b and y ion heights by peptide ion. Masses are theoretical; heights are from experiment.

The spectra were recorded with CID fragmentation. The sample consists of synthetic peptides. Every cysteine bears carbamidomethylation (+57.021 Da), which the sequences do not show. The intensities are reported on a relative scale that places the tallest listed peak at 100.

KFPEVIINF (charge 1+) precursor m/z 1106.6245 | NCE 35
373.223 Th / 0.6 "b3"
393.213 Th / 1.2 "y3"
502.266 Th / 9.8 "b4"
506.297 Th / 1.0 "y4"
601.334 Th / 14.6 "b5"
605.366 Th / 0.9 "y5"
714.419 Th / 55.7 "b6"
827.503 Th / 100.0 "b7"
831.461 Th / 60.4 "y7"
941.545 Th / 91.0 "b8"
978.529 Th / 23.6 "y8"

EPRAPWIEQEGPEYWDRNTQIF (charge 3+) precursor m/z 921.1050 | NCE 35
276.150 Th / 1.4 "b5²⁺"
279.170 Th / 4.9 "y2"
369.190 Th / 0.8 "b6²⁺"
383.204 Th / 0.5 "b3"
407.229 Th / 2.4 "y3"
447.227 Th / 3.3 "y7²⁺"
454.241 Th / 2.5 "b4"
490.253 Th / 0.5 "b8²⁺"
508.277 Th / 2.5 "y4"
540.267 Th / 3.7 "y8²⁺"
551.294 Th / 2.6 "b5"
554.283 Th / 3.3 "b9²⁺"
618.804 Th / 4.9 "b10²⁺"
621.799 Th / 3.4 "y9²⁺"
622.320 Th / 3.8 "y5"
647.315 Th / 9.2 "b11²⁺"
686.320 Th / 2.5 "y10²⁺"
695.841 Th / 1.3 "b12²⁺"
734.846 Th / 21.9 "y11²⁺"
737.373 Th / 10.5 "b6"
760.362 Th / 7.4 "b13²⁺"
763.357 Th / 16.2 "y12²⁺"
778.421 Th / 6.7 "y6"
827.878 Th / 14.9 "y13²⁺"
841.894 Th / 33.8 "b14²⁺"
850.457 Th / 16.5 "b7"
893.448 Th / 48.6 "y7"
934.934 Th / 19.8 "b15²⁺"
979.500 Th / 5.4 "b8"
992.447 Th / 11.9 "b16²⁺"
1012.971 Th / 4.9 "y16²⁺"
1070.498 Th / 13.4 "b17²⁺"
1079.527 Th / 25.7 "y8"
1106.011 Th / 3.8 "y17²⁺"
1107.558 Th / 7.0 "b9"
1127.519 Th / 12.0 "b18²⁺"
1154.537 Th / 5.5 "y18²⁺"
1178.043 Th / 18.2 "b19²⁺"
1190.056 Th / 5.1 "y19²⁺"
1236.601 Th / 8.0 "b10"
1242.072 Th / 100.0 "b20²⁺"
1242.590 Th / 100.0 "y9"
1293.622 Th / 8.7 "b11"
1298.614 Th / 14.2 "b21²⁺"
1316.633 Th / 2.3 "y21²⁺"
1371.633 Th / 2.1 "y10"
1390.675 Th / 0.3 "b12"
1468.686 Th / 5.2 "y11"
1519.718 Th / 3.4 "b13"
1525.707 Th / 5.3 "y12"
1654.750 Th / 0.2 "y13"
1682.781 Th / 0.9 "b14"
1782.808 Th / 0.5 "y14"
1868.860 Th / 0.2 "b15"
1983.887 Th / 0.7 "b16"

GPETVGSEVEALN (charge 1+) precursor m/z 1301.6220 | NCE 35
446.225 Th / 0.2 "y4"
484.240 Th / 1.8 "b5"
541.262 Th / 1.1 "b6"
545.293 Th / 0.6 "y5"
628.294 Th / 1.1 "b7"
674.336 Th / 0.6 "y6"
757.336 Th / 5.7 "b8"
761.368 Th / 4.3 "y7"
818.389 Th / 5.1 "y8"
856.405 Th / 10.5 "b9"
917.457 Th / 1.8 "y9"
985.447 Th / 14.7 "b10"
1018.505 Th / 2.2 "y10"
1056.484 Th / 35.0 "b11"
1147.548 Th / 0.6 "y11"
1169.568 Th / 100.0 "b12"
1244.600 Th / 0.7 "y12"

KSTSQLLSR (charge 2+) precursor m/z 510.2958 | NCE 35
175.119 Th / 3.6 "y1"
216.134 Th / 5.1 "b2"
262.151 Th / 9.6 "y2"
308.692 Th / 0.2 "y5²⁺"
317.182 Th / 1.2 "b3"
323.182 Th / 0.1 "b6²⁺"
352.208 Th / 0.5 "y6²⁺"
375.235 Th / 12.4 "y3"
379.724 Th / 0.3 "b7²⁺"
402.732 Th / 1.6 "y7²⁺"
404.214 Th / 1.0 "b4"
423.240 Th / 0.1 "b8²⁺"
488.319 Th / 17.7 "y4"
532.273 Th / 1.0 "b5"
616.378 Th / 9.1 "y5"
645.357 Th / 2.9 "b6"
703.410 Th / 23.0 "y6"
758.441 Th / 5.5 "b7"
804.457 Th / 44.3 "y7"
845.473 Th / 3.6 "b8"
891.489 Th / 100.0 "y8"

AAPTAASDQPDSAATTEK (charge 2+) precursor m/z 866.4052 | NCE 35
276.155 Th / 0.8 "y2"
341.182 Th / 1.8 "b4"
377.203 Th / 2.2 "y3"
412.219 Th / 3.0 "b5"
460.222 Th / 0.3 "y9²⁺"
478.251 Th / 4.9 "y4"
483.256 Th / 5.4 "b6"
524.251 Th / 0.5 "y10²⁺"
549.288 Th / 4.5 "y5"
570.288 Th / 2.7 "b7"
620.325 Th / 3.0 "y6"
625.281 Th / 0.1 "y12²⁺"
685.315 Th / 4.6 "b8"
696.318 Th / 1.4 "y14²⁺"
707.357 Th / 4.5 "y7"
746.842 Th / 0.5 "y15²⁺"
795.368 Th / 100.0 "y16²⁺"
813.374 Th / 15.2 "b9"
822.384 Th / 2.9 "y8"
830.887 Th / 2.3 "y17²⁺"
910.427 Th / 0.5 "b10"
919.437 Th / 41.2 "y9"
1025.453 Th / 1.3 "b11"
1047.495 Th / 12.1 "y10"
1112.485 Th / 2.1 "b12"
1162.522 Th / 12.1 "y11"
1183.523 Th / 3.3 "b13"
1249.554 Th / 19.9 "y12"
1254.560 Th / 4.4 "b14"
1320.591 Th / 12.2 "y13"
1355.607 Th / 3.3 "b15"
1391.629 Th / 3.4 "y14"
1456.655 Th / 1.3 "b16"
1492.676 Th / 1.3 "y15"
1585.698 Th / 1.7 "b17"

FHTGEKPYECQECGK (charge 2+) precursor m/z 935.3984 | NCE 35
285.135 Th / 11.9 "b2"
364.165 Th / 8.7 "y3"
386.182 Th / 8.1 "b3"
399.201 Th / 0.3 "b7²⁺"
443.204 Th / 1.3 "b4"
480.732 Th / 0.1 "b8²⁺"
493.208 Th / 4.6 "y4"
537.205 Th / 1.1 "y8²⁺"
545.254 Th / 1.1 "b9²⁺"
572.246 Th / 17.2 "b5"
621.266 Th / 2.5 "y5"
625.269 Th / 0.5 "b10²⁺"
649.779 Th / 2.3 "y10²⁺"
689.298 Th / 1.0 "b11²⁺"
700.341 Th / 17.6 "b6"
714.300 Th / 0.7 "y11²⁺"
742.811 Th / 1.4 "y12²⁺"
753.820 Th / 2.8 "b12²⁺"
781.297 Th / 17.5 "y6"
793.335 Th / 34.9 "y13²⁺"
797.394 Th / 1.8 "b7"
833.835 Th / 6.1 "b13²⁺"
861.864 Th / 14.5 "y14²⁺"
862.346 Th / 14.5 "b14²⁺"
910.339 Th / 7.7 "y7"
960.457 Th / 3.9 "b8"
1073.403 Th / 4.2 "y8"
1089.500 Th / 13.8 "b9"
1170.455 Th / 100.0 "y9"
1249.531 Th / 3.1 "b10"
1298.550 Th / 20.0 "y10"
1377.589 Th / 6.8 "b11"
1427.593 Th / 2.3 "y11"
1484.615 Th / 21.6 "y12"
1506.632 Th / 11.8 "b12"
1585.662 Th / 17.9 "y13"
1666.662 Th / 1.8 "b13"
1723.684 Th / 0.4 "b14"

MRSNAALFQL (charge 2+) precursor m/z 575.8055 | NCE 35
260.160 Th / 19.6 "y2"
280.634 Th / 0.1 "b5²⁺"
288.149 Th / 3.4 "b2"
316.153 Th / 1.3 "b6²⁺"
372.695 Th / 3.5 "b7²⁺"
375.181 Th / 1.4 "b3"
407.229 Th / 40.7 "y3"
446.229 Th / 39.1 "b8²⁺"
489.224 Th / 2.8 "b4"
510.258 Th / 100.0 "b9²⁺"
510.285 Th / 100.0 "y9²⁺"
520.313 Th / 15.4 "y4"
560.261 Th / 9.8 "b5"
591.350 Th / 5.2 "y5"
631.298 Th / 24.7 "b6"
662.387 Th / 2.8 "y6"
744.382 Th / 96.0 "b7"
776.430 Th / 1.7 "y7"
863.462 Th / 4.4 "y8"
891.451 Th / 57.3 "b8"
1019.509 Th / 6.2 "b9"
1019.563 Th / 6.2 "y9"

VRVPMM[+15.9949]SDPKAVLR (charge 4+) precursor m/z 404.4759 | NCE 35
175.119 Th / 2.7 "y1"
178.126 Th / 0.1 "b3²⁺"
194.139 Th / 0.1 "y3²⁺"
196.139 Th / 0.1 "y5³⁺"
226.653 Th / 3.2 "b4²⁺"
228.490 Th / 0.4 "y6³⁺"
256.177 Th / 3.5 "b2"
288.203 Th / 0.8 "y2"
292.173 Th / 1.1 "b5²⁺"
293.705 Th / 0.7 "y5²⁺"
342.232 Th / 100.0 "y6²⁺"
344.855 Th / 1.4 "y9³⁺"
355.245 Th / 7.5 "b3"
365.691 Th / 11.5 "b6²⁺"
386.532 Th / 8.0 "b10³⁺"
387.271 Th / 5.8 "y3"
388.535 Th / 1.9 "y10³⁺"
409.207 Th / 0.9 "b7²⁺"
410.211 Th / 0.7 "b11³⁺"
420.886 Th / 2.4 "y11³⁺"
443.234 Th / 7.2 "b12³⁺"
443.261 Th / 7.2 "y8²⁺"
452.298 Th / 1.9 "b4"
453.909 Th / 13.2 "y12³⁺"
458.309 Th / 8.5 "y4"
466.720 Th / 82.6 "b8²⁺"
505.943 Th / 2.7 "y13³⁺"
515.246 Th / 0.7 "b9²⁺"
516.779 Th / 17.6 "y9²⁺"
579.294 Th / 2.4 "b10²⁺"
582.299 Th / 1.1 "y10²⁺"
583.338 Th / 2.2 "b5"
586.404 Th / 1.4 "y5"
614.812 Th / 0.3 "b11²⁺"
664.347 Th / 0.1 "b12²⁺"
680.360 Th / 0.3 "y12²⁺"
683.456 Th / 0.3 "y6"
720.889 Th / 0.1 "b13²⁺"
730.374 Th / 0.5 "b6"
758.410 Th / 0.1 "y13²⁺"
817.406 Th / 0.2 "b7"
885.515 Th / 0.1 "y8"

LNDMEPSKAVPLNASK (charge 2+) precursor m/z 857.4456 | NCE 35
305.182 Th / 3.1 "y3"
343.161 Th / 7.7 "b3"
400.237 Th / 0.2 "y8²⁺"
419.225 Th / 6.5 "y4"
458.216 Th / 1.8 "b8²⁺"
464.285 Th / 0.2 "y9²⁺"
474.202 Th / 1.8 "b4"
493.734 Th / 1.0 "b9²⁺"
507.801 Th / 0.1 "y10²⁺"
532.309 Th / 1.8 "y5"
543.268 Th / 1.0 "b10²⁺"
556.327 Th / 9.9 "y11²⁺"
591.795 Th / 0.2 "b11²⁺"
603.244 Th / 11.4 "b5"
620.848 Th / 5.6 "y12²⁺"
629.362 Th / 91.6 "y6"
648.337 Th / 0.2 "b12²⁺"
686.369 Th / 30.5 "y13²⁺"
700.297 Th / 1.6 "b6"
705.358 Th / 3.2 "b13²⁺"
728.430 Th / 14.2 "y7"
743.882 Th / 17.2 "y14²⁺"
784.393 Th / 2.0 "b15²⁺"
787.329 Th / 1.2 "b7"
799.467 Th / 20.6 "y8"
800.904 Th / 10.0 "y15²⁺"
915.424 Th / 2.0 "b8"
927.562 Th / 5.1 "y9"
986.461 Th / 8.5 "b9"
1014.594 Th / 3.8 "y10"
1085.530 Th / 66.2 "b10"
1111.647 Th / 100.0 "y11"
1182.582 Th / 1.8 "b11"
1240.690 Th / 9.6 "y12"
1295.666 Th / 6.4 "b12"
1371.730 Th / 2.1 "y13"
1409.709 Th / 6.6 "b13"
1480.746 Th / 11.3 "b14"
1486.757 Th / 1.6 "y14"
1567.778 Th / 3.6 "b15"

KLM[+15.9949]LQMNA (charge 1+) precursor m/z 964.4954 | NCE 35
335.138 Th / 2.7 "y3"
389.222 Th / 16.7 "b3"
463.197 Th / 3.7 "y4"
502.306 Th / 22.4 "b4"
576.281 Th / 7.9 "y5"
630.364 Th / 29.2 "b5"
723.316 Th / 10.3 "y6"
761.405 Th / 77.0 "b6"
836.400 Th / 22.4 "y7"
875.448 Th / 100.0 "b7"

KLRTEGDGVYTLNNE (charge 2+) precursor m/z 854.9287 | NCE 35
242.186 Th / 1.2 "b2"
262.103 Th / 4.0 "y2"
376.146 Th / 11.5 "y3"
398.287 Th / 5.7 "b3"
429.227 Th / 0.7 "b8²⁺"
478.762 Th / 4.5 "b9²⁺"
489.230 Th / 10.5 "y4"
499.335 Th / 3.1 "b4"
560.293 Th / 3.7 "b10²⁺"
590.278 Th / 12.7 "y5"
610.817 Th / 9.0 "b11²⁺"
628.378 Th / 27.9 "b5"
667.359 Th / 20.2 "b12²⁺"
685.399 Th / 7.5 "b6"
724.381 Th / 40.2 "b13²⁺"
734.339 Th / 2.3 "y13²⁺"
753.341 Th / 21.5 "y6"
781.402 Th / 63.8 "b14²⁺"
800.426 Th / 100.0 "b7"
857.448 Th / 2.0 "b8"
909.431 Th / 22.1 "y8"
956.516 Th / 61.4 "b9"
1024.458 Th / 0.4 "y9"
1081.480 Th / 10.3 "y10"
1119.579 Th / 66.6 "b10"
1210.522 Th / 0.4 "y11"
1220.627 Th / 19.4 "b11"
1311.570 Th / 2.9 "y12"
1333.711 Th / 41.3 "b12"
1447.754 Th / 7.2 "b13"
1467.671 Th / 5.0 "y13"
1561.797 Th / 0.5 "b14"
1580.755 Th / 4.5 "y14"

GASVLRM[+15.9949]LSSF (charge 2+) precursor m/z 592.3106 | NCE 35
166.086 Th / 0.9 "y1"
216.098 Th / 1.0 "b3"
253.118 Th / 37.9 "y2"
292.679 Th / 0.1 "b6²⁺"
315.166 Th / 2.4 "b4"
340.150 Th / 22.5 "y3"
366.197 Th / 1.2 "b7²⁺"
422.739 Th / 6.1 "b8²⁺"
428.250 Th / 5.5 "b5"
435.231 Th / 2.5 "y7²⁺"
453.234 Th / 5.4 "y4"
466.255 Th / 14.0 "b9²⁺"
484.765 Th / 5.6 "y8²⁺"
509.771 Th / 54.2 "b10²⁺"
528.281 Th / 15.1 "y9²⁺"
563.800 Th / 0.3 "y10²⁺"
584.352 Th / 18.0 "b6"
600.270 Th / 2.4 "y5"
731.387 Th / 7.2 "b7"
756.371 Th / 22.3 "y6"
844.471 Th / 100.0 "b8"
869.455 Th / 22.6 "y7"
931.503 Th / 85.1 "b9"
968.523 Th / 2.5 "y8"
1018.535 Th / 17.6 "b10"
1055.555 Th / 1.4 "y9"

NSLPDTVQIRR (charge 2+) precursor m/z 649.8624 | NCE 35
202.082 Th / 2.4 "b2"
315.166 Th / 10.9 "b3"
331.220 Th / 1.1 "y2"
336.219 Th / 1.2 "y5²⁺"
386.743 Th / 100.0 "y6²⁺"
412.219 Th / 0.4 "b4"
444.257 Th / 2.0 "y7²⁺"
444.304 Th / 2.0 "y3"
492.783 Th / 23.3 "y8²⁺"
527.246 Th / 1.6 "b5"
549.325 Th / 8.8 "y9²⁺"
572.363 Th / 3.4 "y4"
592.841 Th / 5.8 "y10²⁺"
671.431 Th / 1.4 "y5"
727.362 Th / 0.4 "b7"
772.479 Th / 21.2 "y6"
855.421 Th / 0.4 "b8"
887.506 Th / 1.8 "y7"
968.505 Th / 10.9 "b9"
984.559 Th / 13.0 "y8"
1097.643 Th / 0.1 "y9"
1124.606 Th / 13.0 "b10"